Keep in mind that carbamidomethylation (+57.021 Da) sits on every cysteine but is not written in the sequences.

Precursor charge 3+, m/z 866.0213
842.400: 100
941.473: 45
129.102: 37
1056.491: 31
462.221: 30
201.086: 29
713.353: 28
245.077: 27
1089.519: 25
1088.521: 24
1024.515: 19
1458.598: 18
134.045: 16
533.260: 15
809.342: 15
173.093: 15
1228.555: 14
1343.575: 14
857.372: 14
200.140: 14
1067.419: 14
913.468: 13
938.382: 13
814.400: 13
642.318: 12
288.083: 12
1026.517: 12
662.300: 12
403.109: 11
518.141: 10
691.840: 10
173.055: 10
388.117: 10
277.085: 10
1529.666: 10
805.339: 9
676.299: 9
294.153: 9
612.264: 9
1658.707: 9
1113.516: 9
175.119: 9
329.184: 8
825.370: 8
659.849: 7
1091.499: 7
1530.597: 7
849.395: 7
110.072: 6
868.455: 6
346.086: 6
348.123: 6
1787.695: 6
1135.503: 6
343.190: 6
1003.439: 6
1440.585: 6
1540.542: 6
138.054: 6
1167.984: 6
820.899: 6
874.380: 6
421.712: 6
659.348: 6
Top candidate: LERENAEVDGDDDAEEM(+15.99)EAKAED
Probability correct: 0.99
PTMs: oxidation on M17
Elemental formula: C101H158N28O50S
Calculated mass: 2595.0402 Da
Mass error: +0.7 ppm
Intensity explained: 64%
Bonds covered: 16 of 22
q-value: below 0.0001
Organism: Homo sapiens
Measured neutral mass: 2595.042 Da
Residues whose order the peaks leave open: L1-N5, K20-E22
Identified fragments: 134.045 y(1); 462.221 y(4); 533.260 y(5); 662.300 y(6); 809.342 y(7); 938.382 y(8); 1067.419 y(9); 1540.542 y(14); 642.318 b(5); 713.353 b(6); 842.400 b(7); 421.712 b(7)++; 941.473 b(8); 1056.491 b(9); 1113.516 b(10); 1228.555 b(11); 1343.575 b(12); 1458.598 b(13); 1658.707 b(15); 1787.695 b(16); 245.077 y(2)-H2O; 874.380 y(8)-CH4SO; 825.370 b(7)-NH3; 1440.585 b(13)-H2O; 173.055 internal DG; 173.093 internal AE-CO; 200.140 internal AK; 201.086 internal AE; 277.085 internal EM(+15.99); 288.083 internal DGD; 329.184 internal EAK; 346.086 internal DDD; 348.123 internal M(+15.99)EA; 403.109 internal DGDD

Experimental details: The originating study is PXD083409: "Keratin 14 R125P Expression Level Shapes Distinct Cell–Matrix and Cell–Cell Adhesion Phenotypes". The sample derives from Homo sapiens. Sample details: material: integrin adhesion complexes from keratinocytes; time: 72 h culture; extract: DTBP-crosslinked integrin adhesion complex isolation, in-gel trypsin digestion. Proteins were digested with trypsin. Run on Q Exactive HF.